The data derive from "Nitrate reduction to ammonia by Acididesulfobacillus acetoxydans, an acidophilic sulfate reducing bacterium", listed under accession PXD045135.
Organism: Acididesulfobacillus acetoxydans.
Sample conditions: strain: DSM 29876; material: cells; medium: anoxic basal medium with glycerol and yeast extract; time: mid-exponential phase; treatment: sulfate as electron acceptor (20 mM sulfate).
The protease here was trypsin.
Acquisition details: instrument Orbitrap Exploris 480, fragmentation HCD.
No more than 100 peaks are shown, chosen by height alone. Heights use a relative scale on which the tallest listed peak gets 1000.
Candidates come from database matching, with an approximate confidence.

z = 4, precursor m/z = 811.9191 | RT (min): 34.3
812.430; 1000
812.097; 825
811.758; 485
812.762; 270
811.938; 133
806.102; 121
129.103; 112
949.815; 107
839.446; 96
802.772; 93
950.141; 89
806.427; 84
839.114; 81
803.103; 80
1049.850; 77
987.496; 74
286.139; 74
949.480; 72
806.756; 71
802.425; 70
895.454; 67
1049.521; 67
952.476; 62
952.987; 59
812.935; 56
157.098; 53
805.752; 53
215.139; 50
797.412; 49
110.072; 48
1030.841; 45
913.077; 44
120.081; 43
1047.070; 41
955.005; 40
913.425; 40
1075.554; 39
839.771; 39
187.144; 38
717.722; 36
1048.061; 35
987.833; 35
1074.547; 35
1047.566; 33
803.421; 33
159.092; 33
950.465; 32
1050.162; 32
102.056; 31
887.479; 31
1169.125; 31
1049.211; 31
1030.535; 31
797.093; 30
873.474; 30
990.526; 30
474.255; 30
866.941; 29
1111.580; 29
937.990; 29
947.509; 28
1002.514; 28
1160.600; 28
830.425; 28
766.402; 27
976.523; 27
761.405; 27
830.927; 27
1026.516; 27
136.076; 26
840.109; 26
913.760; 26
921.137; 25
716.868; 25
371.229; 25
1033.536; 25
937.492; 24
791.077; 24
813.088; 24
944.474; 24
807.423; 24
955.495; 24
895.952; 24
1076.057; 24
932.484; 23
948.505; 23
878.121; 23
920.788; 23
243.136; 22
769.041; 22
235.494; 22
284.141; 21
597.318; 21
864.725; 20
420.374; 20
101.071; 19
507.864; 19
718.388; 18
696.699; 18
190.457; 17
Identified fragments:
m/z 129.103: a2
m/z 949.815: y25(3+) 13C
m/z 839.446: y22(3+) 13C
m/z 839.114: y22(3+)
m/z 286.139: b3
m/z 949.480: y25(3+)
m/z 157.098: b2
m/z 102.056: imm(E)
m/z 1049.211: y28(3+)
m/z 474.255: y8(2+)
m/z 937.990: y16(2+) 13C
m/z 947.509: y8
m/z 830.425: y14(2+)
m/z 766.402: y13(2+)
m/z 830.927: y14(2+) 13C
m/z 716.868: y12(2+)
m/z 1033.536: b28(3+)
m/z 937.492: y16(2+)
m/z 948.505: y8 13C
m/z 101.071: imm(Q)
Matches:
#1 VGEISEDPSTKDLTLQVEDQLTGNIMRQK - 90%
Elemental formula: C136H230N38O51S | Calculated monoisotopic mass: 3243.6293 Da | Precursor mass error: +5.5 ppm | Protein match: CoB--CoM heterodisulfide reductase iron-sulfur subunit A 2 (DEACI_0456, A0A8S0XUX4) | Residues: 314-342 | Species: Acididesulfobacillus acetoxydans | Measured neutral mass: 3243.647 Da | Stretches of unproven order: S5-D7, P8-L13, T14-L15, E18-L21, T22-Q28